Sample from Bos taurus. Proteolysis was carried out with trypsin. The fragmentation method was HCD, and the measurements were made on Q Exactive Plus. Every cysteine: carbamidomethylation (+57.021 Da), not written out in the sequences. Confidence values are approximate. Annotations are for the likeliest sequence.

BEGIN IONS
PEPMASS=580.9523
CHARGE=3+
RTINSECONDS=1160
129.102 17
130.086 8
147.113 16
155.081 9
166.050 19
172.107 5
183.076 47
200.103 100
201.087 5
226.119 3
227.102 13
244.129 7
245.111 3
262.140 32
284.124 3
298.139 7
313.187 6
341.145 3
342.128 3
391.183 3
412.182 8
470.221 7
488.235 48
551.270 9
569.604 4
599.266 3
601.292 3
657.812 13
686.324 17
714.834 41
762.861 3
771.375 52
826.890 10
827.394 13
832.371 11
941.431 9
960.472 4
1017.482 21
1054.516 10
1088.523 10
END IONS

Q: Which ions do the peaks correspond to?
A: 129.10 y1-H2O | 130.09 y1-NH3 | 147.11 y1 | 155.08 int(GP) | 172.11 a2 | 183.08 b2-NH3 | 200.10 b2 | 201.09 int(EA) | 226.12 int(QP) | 227.10 int(PE) | 244.13 y2-H2O | 245.11 y2-NH3 | 262.14 y2 | 284.12 int(GPE) | 298.14 int(PEA) | 313.19 b3 | 341.15 int(GGPE) | 342.13 int(PEN(+0.98)) | 391.18 y3 | 470.22 y4-H2O | 488.24 y4 | 599.27 y5-NH3 | 657.81 y12^2 | 686.32 y13^2 | 714.83 y14^2 | 762.86 y15-NH3^2 | 771.38 y15^2 | 826.89 y16-NH3^2 | 827.39 y16-NH3^2 M+1 | 832.37 y7 | 960.47 y8 | 1017.48 y9 | 1088.52 y10

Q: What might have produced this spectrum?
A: AQLGGPEAGKSEQPEN(+0.98)K (confident, 99%)